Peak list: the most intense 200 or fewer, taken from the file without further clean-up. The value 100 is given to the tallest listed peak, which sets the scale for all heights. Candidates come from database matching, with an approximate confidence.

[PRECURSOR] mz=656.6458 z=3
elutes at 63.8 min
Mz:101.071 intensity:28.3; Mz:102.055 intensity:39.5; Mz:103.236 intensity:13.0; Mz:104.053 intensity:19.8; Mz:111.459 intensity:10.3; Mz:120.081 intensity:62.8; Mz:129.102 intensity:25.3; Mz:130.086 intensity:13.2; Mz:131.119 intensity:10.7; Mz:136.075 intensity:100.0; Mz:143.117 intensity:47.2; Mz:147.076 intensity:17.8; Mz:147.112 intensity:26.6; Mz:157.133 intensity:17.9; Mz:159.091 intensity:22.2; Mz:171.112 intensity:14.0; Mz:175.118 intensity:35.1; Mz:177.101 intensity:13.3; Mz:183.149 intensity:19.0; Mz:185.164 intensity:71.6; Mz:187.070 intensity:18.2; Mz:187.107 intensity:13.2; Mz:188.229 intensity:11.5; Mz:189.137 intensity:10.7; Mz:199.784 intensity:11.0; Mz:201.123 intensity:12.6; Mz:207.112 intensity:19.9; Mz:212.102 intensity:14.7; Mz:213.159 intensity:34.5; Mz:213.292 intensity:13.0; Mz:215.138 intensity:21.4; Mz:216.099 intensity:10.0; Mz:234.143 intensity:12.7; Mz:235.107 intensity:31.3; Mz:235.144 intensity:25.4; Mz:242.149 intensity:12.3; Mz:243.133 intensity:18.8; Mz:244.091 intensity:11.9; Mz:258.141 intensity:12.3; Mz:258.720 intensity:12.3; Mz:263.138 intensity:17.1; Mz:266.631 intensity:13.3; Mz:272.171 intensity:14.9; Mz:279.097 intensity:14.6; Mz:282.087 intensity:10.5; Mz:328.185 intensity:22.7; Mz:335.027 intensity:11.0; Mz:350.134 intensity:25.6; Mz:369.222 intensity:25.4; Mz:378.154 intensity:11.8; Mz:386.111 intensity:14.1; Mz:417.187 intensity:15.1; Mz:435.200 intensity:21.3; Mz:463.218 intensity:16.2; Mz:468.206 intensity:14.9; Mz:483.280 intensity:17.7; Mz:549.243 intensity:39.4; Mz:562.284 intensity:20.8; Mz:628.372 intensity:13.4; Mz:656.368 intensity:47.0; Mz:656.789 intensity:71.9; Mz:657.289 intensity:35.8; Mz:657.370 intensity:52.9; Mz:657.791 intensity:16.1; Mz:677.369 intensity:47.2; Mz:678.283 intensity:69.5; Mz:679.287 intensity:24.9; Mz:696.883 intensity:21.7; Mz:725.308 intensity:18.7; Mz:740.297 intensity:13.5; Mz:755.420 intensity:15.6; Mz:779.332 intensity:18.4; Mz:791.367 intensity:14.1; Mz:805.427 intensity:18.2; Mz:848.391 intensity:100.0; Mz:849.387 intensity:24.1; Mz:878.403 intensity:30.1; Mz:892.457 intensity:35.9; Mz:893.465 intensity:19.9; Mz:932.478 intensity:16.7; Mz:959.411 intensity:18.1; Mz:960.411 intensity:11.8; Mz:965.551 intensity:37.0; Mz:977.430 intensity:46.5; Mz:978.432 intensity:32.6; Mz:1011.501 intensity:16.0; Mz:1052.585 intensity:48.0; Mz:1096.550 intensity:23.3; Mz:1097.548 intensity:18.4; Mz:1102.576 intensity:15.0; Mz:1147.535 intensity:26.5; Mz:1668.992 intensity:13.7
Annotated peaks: y1 (147.112), y3 (435.200), y4 (549.243), y5 (678.283), y6 (791.367), y7 (848.391), y8 (977.430), y10 (1147.535), b2 (213.159), b3 (328.185), b5 (562.284), b8 (878.403), y1-H2O (129.102), y1-NH3 (130.086), y2-NH3 (258.141), y3-H2O (417.187), a2 (185.164), int DYA (350.134), int LDYA (463.218), imm Q (101.071), imm E (102.055), imm M (104.053), imm Y (136.075), y5 isotope (679.287), y7 isotope (849.387), y8 isotope (978.432)
What it could be:
  VLDYAMQGLEGIENC(cam)QK (99%)
Modifications: carbamidomethylation on C15; Theoretical neutral mass: 1966.9128 Da; Bonds covered: 12 of 16; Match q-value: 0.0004; Protein: Beta-catenin-like protein 1 (LOC116289572, A0A6P8H7J4); Order not shown by the fragments: V1-L2, Y4-A5, M6-Q7, C15-Q16

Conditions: Taxonomy: Actinia fragacea. Sample details: material: nematocysts; extract: SDT buffer protein extract, trypsin digest. The peptides come from proteins digested with trypsin. Tandem mass spectra were obtained on Q Exactive HF.